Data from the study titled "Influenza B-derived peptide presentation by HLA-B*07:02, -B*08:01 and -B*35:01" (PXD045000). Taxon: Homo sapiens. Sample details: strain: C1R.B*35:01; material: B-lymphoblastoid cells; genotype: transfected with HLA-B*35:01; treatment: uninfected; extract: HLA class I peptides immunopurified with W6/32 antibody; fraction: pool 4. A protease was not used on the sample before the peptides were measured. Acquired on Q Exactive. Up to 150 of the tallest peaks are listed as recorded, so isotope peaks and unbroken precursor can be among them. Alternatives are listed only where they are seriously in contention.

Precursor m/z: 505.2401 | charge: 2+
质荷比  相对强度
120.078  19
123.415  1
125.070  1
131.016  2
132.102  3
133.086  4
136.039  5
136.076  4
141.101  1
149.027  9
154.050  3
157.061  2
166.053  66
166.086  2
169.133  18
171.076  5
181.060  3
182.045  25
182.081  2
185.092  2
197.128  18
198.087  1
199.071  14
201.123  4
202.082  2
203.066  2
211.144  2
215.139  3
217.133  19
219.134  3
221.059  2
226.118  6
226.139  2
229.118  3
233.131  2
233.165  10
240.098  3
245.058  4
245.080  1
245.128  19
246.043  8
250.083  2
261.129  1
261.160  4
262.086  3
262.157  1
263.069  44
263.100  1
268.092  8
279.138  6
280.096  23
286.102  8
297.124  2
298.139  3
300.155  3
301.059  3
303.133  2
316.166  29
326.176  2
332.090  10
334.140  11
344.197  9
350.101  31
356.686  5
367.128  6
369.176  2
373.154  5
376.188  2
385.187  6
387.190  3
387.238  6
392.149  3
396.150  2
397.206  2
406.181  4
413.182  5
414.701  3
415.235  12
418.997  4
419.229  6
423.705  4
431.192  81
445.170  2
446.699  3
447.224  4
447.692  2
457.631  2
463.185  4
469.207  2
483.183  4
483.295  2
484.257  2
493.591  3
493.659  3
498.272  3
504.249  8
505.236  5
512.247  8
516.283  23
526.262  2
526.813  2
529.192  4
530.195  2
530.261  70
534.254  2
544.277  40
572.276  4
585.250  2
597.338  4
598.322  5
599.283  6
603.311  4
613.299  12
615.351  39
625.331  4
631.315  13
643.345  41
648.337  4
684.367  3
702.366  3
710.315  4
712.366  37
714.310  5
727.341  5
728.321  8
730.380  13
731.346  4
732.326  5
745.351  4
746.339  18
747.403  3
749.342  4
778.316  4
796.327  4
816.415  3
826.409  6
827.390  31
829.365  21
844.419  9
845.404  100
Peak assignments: [(431.192, "internal PFAD"), (530.261, "b5"), (166.053, "y1"), (263.069, "y2-NH3"), (643.345, "b6"), (544.277, "internal PFADL"), (615.351, "a6"), (712.366, "b7-H2O"), (827.390, "b8-NH3"), (350.101, "y3-NH3"), (316.166, "internal PFA"), (280.096, "y2"), (120.078, "imm. F"), (169.133, "a2"), (197.128, "b2"), (730.380, "b7"), (415.235, "b4"), (334.140, "internal FAD"), (344.197, "b3"), (844.419, "b8"), (512.247, "b5-H2O"), (387.238, "a4"), (826.409, "b8-H2O"), (367.128, "y3"), (505.236, "prec++"), (749.342, "y7-CH4SO"), (447.224, "internal FADL"), (463.185, "y4-NH3"), (625.331, "b6-H2O"), (300.155, "internal ADL"), (262.086, "y2-H2O"), (387.190, "internal ADLS")]
Suggested sequence: VPFADLSNM[Oxidation] - firm, 98%
Mods: oxidation on M9; Calculated mass: 1008.4586 Da; Mass error: +6.9 ppm; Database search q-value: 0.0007; From protein: Scaffold protein ILK (ILK, Q13418); Location: 390-398; Observed mass: 1008.466 Da; Residues whose order the peaks leave open: V1-P2